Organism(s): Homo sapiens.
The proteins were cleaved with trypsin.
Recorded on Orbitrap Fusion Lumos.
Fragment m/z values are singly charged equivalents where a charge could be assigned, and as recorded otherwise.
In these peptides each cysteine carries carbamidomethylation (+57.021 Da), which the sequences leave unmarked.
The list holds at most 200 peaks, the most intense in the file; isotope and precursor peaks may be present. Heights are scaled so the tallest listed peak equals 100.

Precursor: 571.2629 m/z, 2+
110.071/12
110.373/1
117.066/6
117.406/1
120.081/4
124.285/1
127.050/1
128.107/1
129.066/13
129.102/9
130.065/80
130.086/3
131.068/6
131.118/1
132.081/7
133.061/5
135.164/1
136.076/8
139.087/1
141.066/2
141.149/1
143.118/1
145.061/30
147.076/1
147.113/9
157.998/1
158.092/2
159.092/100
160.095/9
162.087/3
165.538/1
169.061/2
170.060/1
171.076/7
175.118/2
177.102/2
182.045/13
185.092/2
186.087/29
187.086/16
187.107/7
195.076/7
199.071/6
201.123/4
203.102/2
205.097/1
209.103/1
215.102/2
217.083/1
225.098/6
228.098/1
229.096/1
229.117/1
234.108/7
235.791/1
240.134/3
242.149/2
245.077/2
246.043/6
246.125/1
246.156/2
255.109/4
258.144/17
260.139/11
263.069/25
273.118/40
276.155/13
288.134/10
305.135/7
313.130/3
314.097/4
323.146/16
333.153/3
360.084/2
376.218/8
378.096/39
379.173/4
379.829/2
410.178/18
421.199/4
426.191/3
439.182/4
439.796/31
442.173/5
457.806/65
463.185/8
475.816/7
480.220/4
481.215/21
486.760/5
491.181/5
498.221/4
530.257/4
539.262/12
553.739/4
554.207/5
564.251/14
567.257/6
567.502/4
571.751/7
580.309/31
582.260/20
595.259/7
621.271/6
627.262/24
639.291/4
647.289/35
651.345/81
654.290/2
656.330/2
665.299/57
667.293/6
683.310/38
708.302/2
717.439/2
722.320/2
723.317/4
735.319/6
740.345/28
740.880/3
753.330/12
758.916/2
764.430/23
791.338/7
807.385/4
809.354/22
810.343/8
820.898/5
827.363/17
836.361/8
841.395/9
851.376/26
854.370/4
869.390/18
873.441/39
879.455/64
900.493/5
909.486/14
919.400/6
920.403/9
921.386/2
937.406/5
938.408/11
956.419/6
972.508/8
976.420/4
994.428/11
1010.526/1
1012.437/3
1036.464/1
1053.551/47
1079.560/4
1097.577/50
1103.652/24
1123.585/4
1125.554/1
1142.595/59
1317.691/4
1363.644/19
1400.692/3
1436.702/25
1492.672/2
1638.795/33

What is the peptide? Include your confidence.
DM(+15.99)DIAGFTQK (confident, 99%)

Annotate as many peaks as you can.
147.113 (y1 +K) | 376.218 (y3 +TQ) | 580.309 (y5 +GF) | 651.345 (y6 +A) | 764.430 (y7 +I) | 879.455 (y8 +D) | 263.069 (b2 +DM(+15.99)) | 378.096 (b3 +D) | 491.181 (b4 +I) | 129.102 (y1-H2O) | 130.086 (y1-NH3) | 258.144 (y2-NH3) | 199.071 (b2-CH4SO) | 314.097 (b3-CH4SO) | 360.084 (b3-H2O) | 498.221 (b5-CH4SO) | 463.185 (a4) | 539.262 (parent-CH4SO²⁺) | 120.081 (imm(F))

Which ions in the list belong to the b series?
b2, b3 and b4.